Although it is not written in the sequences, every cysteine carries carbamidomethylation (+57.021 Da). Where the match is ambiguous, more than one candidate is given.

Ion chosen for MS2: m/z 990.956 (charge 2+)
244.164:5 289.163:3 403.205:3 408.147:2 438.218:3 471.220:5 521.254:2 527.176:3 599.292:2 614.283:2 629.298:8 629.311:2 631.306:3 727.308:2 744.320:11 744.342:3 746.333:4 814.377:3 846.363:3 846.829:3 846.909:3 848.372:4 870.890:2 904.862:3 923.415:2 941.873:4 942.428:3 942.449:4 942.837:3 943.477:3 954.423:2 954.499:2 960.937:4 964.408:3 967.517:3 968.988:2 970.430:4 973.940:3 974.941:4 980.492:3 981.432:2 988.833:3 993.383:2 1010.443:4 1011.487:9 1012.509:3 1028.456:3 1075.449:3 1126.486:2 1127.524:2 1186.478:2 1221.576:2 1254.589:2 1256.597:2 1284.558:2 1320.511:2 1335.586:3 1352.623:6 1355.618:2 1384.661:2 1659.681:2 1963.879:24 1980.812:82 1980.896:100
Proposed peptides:
#1 ELNNQEQNGPIDPENNR [probable]
Modifications: none
Intensity explained: 40%
Bond coverage: 6 of 16
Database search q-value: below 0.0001
Protein: Telomerase-binding protein EST1A (SMG6, Q86US8)
Position in protein: 100-116
Protein's organism: Homo sapiens
Measured neutral mass: 1979.897 Da
Fragment ions: y2 at 289.163 | y3 at 403.205 | b4 at 471.220 | y5 at 629.298 | y6-17 at 727.308 | y6 at 744.320 | a8 at 942.428 | b8 at 970.430 | y9 at 1011.487 | b12-17 at 1335.586 | b12 at 1352.623 | p at 1980.896

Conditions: The sample is from Homo sapiens. Experimental condition: strain: HEK293T; material: cell lysate; extract: TiO2 phosphopeptide enrichment. Digestion: trypsin.